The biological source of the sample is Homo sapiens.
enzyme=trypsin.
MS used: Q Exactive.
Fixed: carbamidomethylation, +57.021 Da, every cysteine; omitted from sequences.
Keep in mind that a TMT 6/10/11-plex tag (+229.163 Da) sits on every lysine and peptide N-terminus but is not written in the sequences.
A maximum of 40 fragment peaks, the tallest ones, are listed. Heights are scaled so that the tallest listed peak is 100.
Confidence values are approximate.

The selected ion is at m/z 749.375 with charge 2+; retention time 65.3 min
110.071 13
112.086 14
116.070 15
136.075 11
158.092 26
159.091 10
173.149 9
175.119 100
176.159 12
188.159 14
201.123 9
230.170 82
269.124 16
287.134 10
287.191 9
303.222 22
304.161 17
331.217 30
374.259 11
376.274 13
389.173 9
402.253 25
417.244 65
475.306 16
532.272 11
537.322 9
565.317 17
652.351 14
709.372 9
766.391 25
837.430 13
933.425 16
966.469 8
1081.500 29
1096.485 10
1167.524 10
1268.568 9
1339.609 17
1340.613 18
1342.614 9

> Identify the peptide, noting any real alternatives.
TAYSGGAEDLER
Confidence in the match: very high, 99%
Runners-up: -

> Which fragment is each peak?
y1 175.119, cleaved tag 230.170, y3 417.244, b1 331.217, b9 1081.500, y1-NH3 158.092, b2 402.253, b6 766.391, a1 303.222, b3 565.317, y2 304.161, y9 933.425, b4 652.351, imm R-NH3 112.086, b7 837.430, y4 532.272, imm Y 136.075, a2 374.259, y2-NH3 287.134, y10 1096.485, y11 1167.524, a3 537.322, b5 709.372, b8 966.469

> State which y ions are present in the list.
y1, y2, y3, y4, y9, y10 and y11.

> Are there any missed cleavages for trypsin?
Missed cleavages: none.

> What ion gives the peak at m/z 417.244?
m/z 417.244 corresponds to y3, i.e. the last 3 residues (LER), charge 1+.